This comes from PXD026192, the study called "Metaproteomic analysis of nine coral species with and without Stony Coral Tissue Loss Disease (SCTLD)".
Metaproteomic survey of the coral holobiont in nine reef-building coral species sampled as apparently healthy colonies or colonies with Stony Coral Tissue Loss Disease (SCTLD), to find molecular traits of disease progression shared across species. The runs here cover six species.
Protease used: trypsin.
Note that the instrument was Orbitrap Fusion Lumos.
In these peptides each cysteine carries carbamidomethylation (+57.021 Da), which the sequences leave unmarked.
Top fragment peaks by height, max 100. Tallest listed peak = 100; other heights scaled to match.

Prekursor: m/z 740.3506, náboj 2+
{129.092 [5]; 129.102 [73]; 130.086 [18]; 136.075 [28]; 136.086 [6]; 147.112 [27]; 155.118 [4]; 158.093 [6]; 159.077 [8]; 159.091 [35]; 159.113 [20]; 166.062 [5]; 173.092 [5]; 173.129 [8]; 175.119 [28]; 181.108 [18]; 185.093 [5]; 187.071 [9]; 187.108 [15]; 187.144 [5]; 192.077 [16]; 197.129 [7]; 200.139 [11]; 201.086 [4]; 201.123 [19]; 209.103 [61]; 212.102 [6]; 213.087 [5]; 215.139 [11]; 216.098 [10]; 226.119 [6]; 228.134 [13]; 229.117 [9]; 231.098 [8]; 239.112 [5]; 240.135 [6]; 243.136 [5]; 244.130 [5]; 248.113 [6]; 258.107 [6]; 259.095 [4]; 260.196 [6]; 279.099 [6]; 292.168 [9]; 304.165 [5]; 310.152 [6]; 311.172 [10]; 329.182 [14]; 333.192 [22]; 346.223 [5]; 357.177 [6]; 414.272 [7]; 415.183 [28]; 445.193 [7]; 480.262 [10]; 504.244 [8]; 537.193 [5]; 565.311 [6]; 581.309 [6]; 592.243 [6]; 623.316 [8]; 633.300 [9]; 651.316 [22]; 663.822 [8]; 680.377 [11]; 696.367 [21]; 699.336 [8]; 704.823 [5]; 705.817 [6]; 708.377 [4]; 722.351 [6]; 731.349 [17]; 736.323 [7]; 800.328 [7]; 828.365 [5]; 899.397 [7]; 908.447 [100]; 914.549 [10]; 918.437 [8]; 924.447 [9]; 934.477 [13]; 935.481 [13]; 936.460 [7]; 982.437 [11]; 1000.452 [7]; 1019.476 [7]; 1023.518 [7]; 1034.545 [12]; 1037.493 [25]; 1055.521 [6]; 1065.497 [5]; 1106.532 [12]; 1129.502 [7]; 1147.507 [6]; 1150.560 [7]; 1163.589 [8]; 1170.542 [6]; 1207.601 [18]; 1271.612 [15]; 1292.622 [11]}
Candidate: AHTM[Oxidation]VEDVTFWK
Assignment confidence: very high
Could also be: none
PTMs: oxidation on M4; Elemental formula: C67H98N16O20S; Monoisotopic mass: 1478.6864 Da; Backbone bonds with an ion: 10 of 11; Observed mass: 1478.687 Da
Ion assignments: {"129.102": "y1-H2O", "130.086": "y1-NH3", "147.112": "y1", "159.091": "imm(W)", "181.108": "a2", "209.103": "b2", "310.152": "b3", "333.192": "y2", "445.193": "int. EDVT", "480.262": "y3", "581.309": "y4", "680.377": "y5", "704.823": "y11²⁺", "731.349": "prec-H2O²⁺", "736.323": "b7-CH4SO", "800.328": "b7", "899.397": "b8", "924.447": "y7", "982.437": "b9-H2O", "1000.452": "b9", "1023.518": "y8", "1129.502": "b10-H2O", "1147.507": "b10", "1170.542": "y9", "1207.601": "y10-CH4SO", "1271.612": "y10"}